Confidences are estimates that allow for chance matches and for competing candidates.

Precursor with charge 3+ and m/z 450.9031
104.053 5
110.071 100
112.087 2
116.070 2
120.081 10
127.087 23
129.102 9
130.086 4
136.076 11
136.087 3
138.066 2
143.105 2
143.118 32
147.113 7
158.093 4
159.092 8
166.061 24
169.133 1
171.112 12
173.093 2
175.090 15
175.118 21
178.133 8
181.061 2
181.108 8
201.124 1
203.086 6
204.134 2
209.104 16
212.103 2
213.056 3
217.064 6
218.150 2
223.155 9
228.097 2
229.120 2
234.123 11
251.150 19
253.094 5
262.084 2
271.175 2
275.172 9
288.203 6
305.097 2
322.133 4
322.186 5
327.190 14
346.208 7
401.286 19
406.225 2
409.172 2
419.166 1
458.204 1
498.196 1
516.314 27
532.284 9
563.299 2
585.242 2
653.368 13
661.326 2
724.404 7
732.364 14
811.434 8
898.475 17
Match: IHAM(+15.99)SAAHDLLR
Match confidence: 98%
Also possible: none found
Modifications: oxidation on M4
Chemical formula: C57H95N19O17S
Calculated monoisotopic mass: 1349.6874 Da
Share of listed intensity explained: 49%
Bond coverage: 8 of 11
Observed mass: 1349.687 Da
Residues whose order the peaks leave open: I1-H2, M4-A6
Fragment assignments:
104.053 5 immonium M
110.071 100 immonium H
112.087 2 immonium R-NH3
116.070 2 n/a
120.081 10 n/a
127.087 23 n/a
129.102 9 n/a
130.086 4 n/a
136.076 11 n/a
136.087 3 n/a
138.066 2 n/a
143.105 2 n/a
143.118 32 n/a
147.113 7 n/a
158.093 4 y1-NH3
159.092 8 n/a
166.061 24 n/a
169.133 1 n/a
171.112 12 n/a
173.093 2 n/a
175.090 15 n/a
175.118 21 y1
178.133 8 n/a
181.061 2 n/a
181.108 8 int. HA-CO
201.124 1 int. DL-CO
203.086 6 n/a
204.134 2 n/a
209.104 16 int. HA
212.103 2 n/a
213.056 3 n/a
217.064 6 n/a
218.150 2 n/a
223.155 9 a2
228.097 2 n/a
229.120 2 int. DL
234.123 11 n/a
251.150 19 b2
253.094 5 int. HD
262.084 2 n/a
271.175 2 y2-NH3
275.172 9 n/a
288.203 6 y2
305.097 2 n/a
322.133 4 n/a
322.186 5 b3
327.190 14 y5(2+)
346.208 7 n/a
401.286 19 y3
406.225 2 n/a
409.172 2 n/a
419.166 1 n/a
458.204 1 n/a
498.196 1 n/a
516.314 27 y4
532.284 9 n/a
563.299 2 n/a
585.242 2 n/a
653.368 13 y5
661.326 2 n/a
724.404 7 y6
732.364 14 n/a
811.434 8 n/a
898.475 17 n/a
Another precursor seems to contribute: AVAEWAGAK, 2+, precursor 451.74. Ions: y1 147.11, b2 171.11, y2 218.15, y3 275.17, y4 346.21, y5 532.28, y6 661.33, y7 732.36

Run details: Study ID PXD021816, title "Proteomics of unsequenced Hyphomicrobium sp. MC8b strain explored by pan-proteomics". Taxonomy: Hyphomicrobium sp. MC8b. Protease for the digest: trypsin. MS/MS acquired on Q Exactive HF.